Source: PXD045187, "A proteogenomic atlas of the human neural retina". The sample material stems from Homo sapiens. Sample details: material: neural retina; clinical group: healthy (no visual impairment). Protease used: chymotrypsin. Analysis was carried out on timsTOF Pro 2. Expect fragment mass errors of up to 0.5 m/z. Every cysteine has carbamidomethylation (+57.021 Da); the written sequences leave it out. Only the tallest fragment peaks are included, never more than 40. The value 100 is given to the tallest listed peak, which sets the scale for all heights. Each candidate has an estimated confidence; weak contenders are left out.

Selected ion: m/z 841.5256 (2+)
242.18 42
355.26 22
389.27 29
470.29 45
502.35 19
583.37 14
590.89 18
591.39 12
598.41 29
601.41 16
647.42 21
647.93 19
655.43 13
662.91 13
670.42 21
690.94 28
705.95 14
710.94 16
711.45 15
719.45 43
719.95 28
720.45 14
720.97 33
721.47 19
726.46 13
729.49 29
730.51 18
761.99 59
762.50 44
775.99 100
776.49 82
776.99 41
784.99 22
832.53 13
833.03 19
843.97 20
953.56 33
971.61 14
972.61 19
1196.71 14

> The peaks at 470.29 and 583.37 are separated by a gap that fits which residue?
That is a gap of 113.08, so it matches leucine or isoleucine (L/I) (residue mass 113.08).

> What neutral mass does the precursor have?
The expression (m/z − 1.00728) × 2 evaluates to 1681.037 Da.

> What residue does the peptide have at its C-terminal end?
Leucine or isoleucine, i.e. L/I.

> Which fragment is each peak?
775.99 b14^2 or y14-18^2, 470.29 b4, 719.45 b13^2, 242.18 b2, 953.56 b8, 720.97 y13^2, 729.49 y7, 389.27 y4, 690.94 b12^2, 784.99 y14^2, 355.26 b3, 647.42 b11^2, 502.35 y5, 590.89 b10^2, 601.41 y6, 711.45 b6, 583.37 b5, 971.61 y9, 832.53 precursor-18^2, 655.43 y12-18^2

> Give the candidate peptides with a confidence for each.
LQIDLKEIKVISGIL
Assignment confidence: 99%

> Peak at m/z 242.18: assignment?
That peak, m/z 242.18, is b2: the first 2 residues (LQ), charge 1+.

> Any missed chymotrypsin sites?
missed=2; after L1 and L5.

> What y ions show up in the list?
y4, y5, y6, y7, y9, y13 and y14.

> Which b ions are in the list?
b2, b3, b4, b5, b6, b8, b10, b11, b12 and b13.